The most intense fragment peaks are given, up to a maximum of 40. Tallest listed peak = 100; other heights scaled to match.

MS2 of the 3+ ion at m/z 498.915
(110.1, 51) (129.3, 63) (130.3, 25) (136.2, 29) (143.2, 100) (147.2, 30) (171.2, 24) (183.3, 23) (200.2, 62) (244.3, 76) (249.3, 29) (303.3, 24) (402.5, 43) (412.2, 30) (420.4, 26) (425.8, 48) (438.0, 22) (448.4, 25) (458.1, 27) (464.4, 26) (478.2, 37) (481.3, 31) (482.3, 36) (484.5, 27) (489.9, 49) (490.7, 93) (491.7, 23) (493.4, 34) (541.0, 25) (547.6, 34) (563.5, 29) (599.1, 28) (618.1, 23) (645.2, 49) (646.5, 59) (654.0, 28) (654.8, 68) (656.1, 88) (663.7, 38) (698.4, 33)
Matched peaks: 303.3 -> y2 +QR | 402.5 -> y3 +V | 645.2 -> y5 +NE | 563.5 -> y9²⁺ | 599.1 -> y10²⁺ +A | 171.2 -> b2 +GI | 425.8 -> b8²⁺ | 547.6 -> b10²⁺ +NE | 654.0 -> y11-H2O²⁺ | 143.2 -> a2 | 110.1 -> imm. H
Proposed peptide: GIQAHEVDNEVQR
How sure: secure, 98%
Formula: C61H99N21O23
Share of listed intensity explained: 28%
Bonds covered: 6 of 12
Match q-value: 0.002
Protein's organism: Mus musculus
Order not shown by the fragments: G1-I2, H5-D8, N9-E10, Q12-R13

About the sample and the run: Sample from Mus musculus. The sample: material: retina; genotype: RhoP23H/WT heterozygous; health: retinitis pigmentosa model (autosomal dominant). The enzyme used for digestion was trypsin. The instrument was Orbitrap Fusion Lumos, and the fragmentation method was HCD. Low-resolution MS/MS; allow 0.5 m/z on fragment masses.